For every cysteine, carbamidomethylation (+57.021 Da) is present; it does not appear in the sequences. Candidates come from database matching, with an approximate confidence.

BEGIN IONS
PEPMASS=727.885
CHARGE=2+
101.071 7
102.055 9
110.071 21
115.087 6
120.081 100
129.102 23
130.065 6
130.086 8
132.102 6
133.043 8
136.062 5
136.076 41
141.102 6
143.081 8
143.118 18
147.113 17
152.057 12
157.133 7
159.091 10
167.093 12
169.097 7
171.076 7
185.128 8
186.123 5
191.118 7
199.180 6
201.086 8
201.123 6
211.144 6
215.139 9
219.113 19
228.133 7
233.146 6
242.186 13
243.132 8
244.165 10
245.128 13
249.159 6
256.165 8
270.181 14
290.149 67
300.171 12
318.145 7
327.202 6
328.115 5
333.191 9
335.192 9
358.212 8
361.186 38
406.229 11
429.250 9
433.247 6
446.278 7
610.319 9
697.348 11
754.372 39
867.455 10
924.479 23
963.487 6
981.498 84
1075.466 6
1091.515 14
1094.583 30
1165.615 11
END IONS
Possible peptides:
1. AAFALGGLGSGFASTK (prob. 99%)
Matched intensity: 60%; Bond coverage: 12 of 15; Protein: Multifunctional protein CAD (Cad, B2RQC6); Residues: 556-571; Protein's organism: Mus musculus; Observed mass: 1453.755 Da; Order not fixed by the main ion series: G11-F12, S14-T15
Peak labels:
115.087: a2
120.081: immonium F
129.102: y1-H2O
130.086: y1-NH3
143.081: b2
147.113: y1
157.133: internal-AL-CO
185.128: internal-AL
191.118: internal-AF-CO
219.113: internal-AF
228.133: internal-LGG
290.149: b3
333.191: a4
335.192: y3
361.186: b4
406.229: y4
610.319: y6
697.348: y7
754.372: y8
867.455: y9
924.479: y10
963.487: y11-H2O
981.498: y11
1094.583: y12
1165.615: y13

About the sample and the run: The sample was obtained from Mus musculus. Sample conditions: strain: NOD; material: pancreatic islets. For digestion, trypsin was used. Measurements were performed with timsTOF as the instrument. Multiply charged fragments may be listed at their singly charged m/z, since the data were charge-deconvoluted.